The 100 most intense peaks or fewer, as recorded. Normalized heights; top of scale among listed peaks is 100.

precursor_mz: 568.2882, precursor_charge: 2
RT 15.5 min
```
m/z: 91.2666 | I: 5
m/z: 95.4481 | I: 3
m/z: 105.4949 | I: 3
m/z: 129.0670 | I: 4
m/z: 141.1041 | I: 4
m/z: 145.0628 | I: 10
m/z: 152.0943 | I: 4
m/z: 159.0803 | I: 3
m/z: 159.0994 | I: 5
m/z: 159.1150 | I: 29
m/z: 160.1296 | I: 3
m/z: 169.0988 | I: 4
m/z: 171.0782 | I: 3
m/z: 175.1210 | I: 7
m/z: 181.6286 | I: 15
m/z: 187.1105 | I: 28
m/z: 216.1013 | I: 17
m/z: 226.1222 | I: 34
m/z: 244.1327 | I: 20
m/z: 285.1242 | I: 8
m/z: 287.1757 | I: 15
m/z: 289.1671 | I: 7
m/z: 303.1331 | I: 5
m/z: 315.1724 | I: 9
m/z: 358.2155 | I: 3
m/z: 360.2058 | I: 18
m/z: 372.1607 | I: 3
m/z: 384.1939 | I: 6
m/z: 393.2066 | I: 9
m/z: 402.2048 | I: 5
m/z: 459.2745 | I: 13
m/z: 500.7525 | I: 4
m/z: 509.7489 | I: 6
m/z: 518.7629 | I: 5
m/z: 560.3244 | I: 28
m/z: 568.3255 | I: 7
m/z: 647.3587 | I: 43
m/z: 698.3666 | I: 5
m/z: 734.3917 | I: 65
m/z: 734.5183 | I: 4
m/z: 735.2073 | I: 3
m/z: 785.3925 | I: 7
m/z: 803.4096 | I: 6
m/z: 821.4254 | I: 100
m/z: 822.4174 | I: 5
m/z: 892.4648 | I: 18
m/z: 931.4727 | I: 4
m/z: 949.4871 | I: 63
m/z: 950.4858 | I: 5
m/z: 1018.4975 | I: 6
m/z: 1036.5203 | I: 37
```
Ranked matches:
* VSGASSSTVANR (confidence 0.99)
Error: -0.9 ppm; Matched intensity: 84%; Bond coverage: 11 of 11; Cleavage: one end was not made by the enzyme
Peak annotations:
* 175.1210 = y1
* 289.1671 = y2
* 360.2058 = y3
* 459.2745 = y4
* 560.3244 = y5
* 647.3587 = y6
* 734.3917 = y7
* 821.4254 = y8
* 892.4648 = y9
* 949.4871 = y10
* 1036.5203 = y11
* 518.7629 = y11++
* 187.1105 = b2
* 244.1327 = b3
* 315.1724 = b4
* 402.2048 = b5
* 803.4096 = y8-H2O
* 931.4727 = y10-H2O
* 169.0988 = b2-H2O
* 226.1222 = b3-H2O
* 384.1939 = b5-H2O
* 159.1150 = a2
* 287.1757 = a4
* 129.0670 = int GA
* 145.0628 = int SG
* 159.0803 = int AS
* 216.1013 = int SGA
* 303.1331 = int SGAS
* 950.4858 = y10 iso1

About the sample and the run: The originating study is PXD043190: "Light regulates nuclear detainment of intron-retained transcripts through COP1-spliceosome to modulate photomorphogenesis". This one is from Arabidopsis thaliana. The sample: genotype: DCS1 overexpression (YFP tag); treatment: immunoprecipitation bait DCS1 (YFP tag). Digestion was done with trypsin. The instrument in this experiment was Orbitrap Fusion; ions were fragmented by HCD.